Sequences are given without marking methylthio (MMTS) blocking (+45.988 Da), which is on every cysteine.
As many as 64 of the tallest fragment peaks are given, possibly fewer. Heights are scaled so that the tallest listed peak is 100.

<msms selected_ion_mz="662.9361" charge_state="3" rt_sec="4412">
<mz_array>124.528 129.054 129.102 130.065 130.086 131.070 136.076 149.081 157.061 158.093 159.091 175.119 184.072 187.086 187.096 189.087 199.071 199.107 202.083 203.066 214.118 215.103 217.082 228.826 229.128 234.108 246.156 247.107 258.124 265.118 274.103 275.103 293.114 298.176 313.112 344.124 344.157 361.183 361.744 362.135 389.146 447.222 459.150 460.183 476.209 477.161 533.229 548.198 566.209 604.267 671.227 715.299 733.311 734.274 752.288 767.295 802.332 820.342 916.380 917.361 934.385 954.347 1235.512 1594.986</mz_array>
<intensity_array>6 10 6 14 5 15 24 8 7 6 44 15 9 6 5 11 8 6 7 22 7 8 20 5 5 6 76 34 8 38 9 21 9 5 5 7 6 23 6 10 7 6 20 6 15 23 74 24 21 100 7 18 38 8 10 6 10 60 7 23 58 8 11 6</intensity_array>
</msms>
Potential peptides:
#1 EYSDAWSDVNSEAGDDAR, 99%
Modified residues: none
Molecular formula: C81H115N23O36
Precursor mass error: -0.5 ppm
Intensity explained: 82%
Bond coverage: 13 of 17
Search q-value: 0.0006
Species: Marchantia polymorpha
Precursor neutral mass: 1985.786 Da
Matched peaks:
| m/z | ion |
|---|---|
| 136.076 | imm(Y) |
| 158.093 | y1-NH3 |
| 159.091 | imm(W) |
| 175.119 | y1 |
| 184.072 | int. NS-H2O |
| 189.087 | int. SE-CO |
| 199.071 | int. SE-H2O |
| 202.083 | int. NS |
| 203.066 | int. SD |
| 214.118 | int. VN |
| 215.103 | int. DV |
| 217.082 | int. SE |
| 229.128 | y2-NH3 |
| 246.156 | y2 |
| 258.124 | int. AW |
| 265.118 | a2 |
| 274.103 | int. SDA |
| 275.103 | b2-H2O |
| 293.114 | b2 |
| 344.157 | y3-NH3 |
| 361.183 | y3 |
| 362.135 | b3-H2O |
| 389.146 | int. WSD |
| 460.183 | int. SDAW |
| 476.209 | y4 |
| 477.161 | b4-H2O |
| 533.229 | y5 |
| 548.198 | b5-H2O |
| 566.209 | b5 |
| 604.267 | y6 |
| 715.299 | y7-H2O |
| 733.311 | y7 |
| 734.274 | b6-H2O |
| 752.288 | b6 |
| 802.332 | y8-H2O |
| 820.342 | y8 |
| 916.380 | y9-H2O |
| 917.361 | y9-NH3 |
| 934.385 | y9 |
| 954.347 | b8 |
| 1235.512 | y12 |

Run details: The sample was sourced from Marchantia polymorpha. The digesting enzyme was trypsin. Instrument = Orbitrap Exploris 480; fragmentation = HCD.